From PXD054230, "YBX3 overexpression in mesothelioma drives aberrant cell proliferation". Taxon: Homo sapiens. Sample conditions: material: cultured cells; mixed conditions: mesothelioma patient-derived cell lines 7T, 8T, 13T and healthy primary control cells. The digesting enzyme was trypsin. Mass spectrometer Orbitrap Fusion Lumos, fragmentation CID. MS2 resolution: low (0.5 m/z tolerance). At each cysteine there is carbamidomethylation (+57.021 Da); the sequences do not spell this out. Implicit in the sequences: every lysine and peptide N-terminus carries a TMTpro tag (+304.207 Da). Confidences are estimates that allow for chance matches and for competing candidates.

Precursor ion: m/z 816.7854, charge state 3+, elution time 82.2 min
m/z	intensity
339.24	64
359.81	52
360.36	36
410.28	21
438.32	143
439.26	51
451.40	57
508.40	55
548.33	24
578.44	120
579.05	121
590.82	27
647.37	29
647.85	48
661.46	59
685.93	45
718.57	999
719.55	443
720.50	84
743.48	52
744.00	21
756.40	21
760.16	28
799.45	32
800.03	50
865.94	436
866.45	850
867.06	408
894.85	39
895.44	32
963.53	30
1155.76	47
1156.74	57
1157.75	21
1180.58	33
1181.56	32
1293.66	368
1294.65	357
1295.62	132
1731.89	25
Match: ATNESEDEIPQLVPIGK, 0.90
Modifications: only the fixed ones; Calculated mass: 2447.3405 Da; Precursor error: -2.5 ppm; Intensity explained: 55%; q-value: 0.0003; Protein match: Ribosomal L1 domain-containing protein 1 (RSL1D1, O76021); Protein positions: 357-373; Organism: Homo sapiens; Measured neutral mass: 2447.334 Da; Residues whose order the peaks leave open: A1-E8, P10-Q11, L12-V13, P14-I15
Interpreted peaks: 451.40 is y1, 508.40 is y2, 718.57 is y4, 359.81 is y4++, 1155.76 is y8, 578.44 is y8++, 1180.58 is b8, 590.82 is b8++, 1293.66 is b9, 647.37 is b9++, 760.16 is b11++, 865.94 is b13++, 719.55 is y4 M+1, 1294.65 is b9 M+1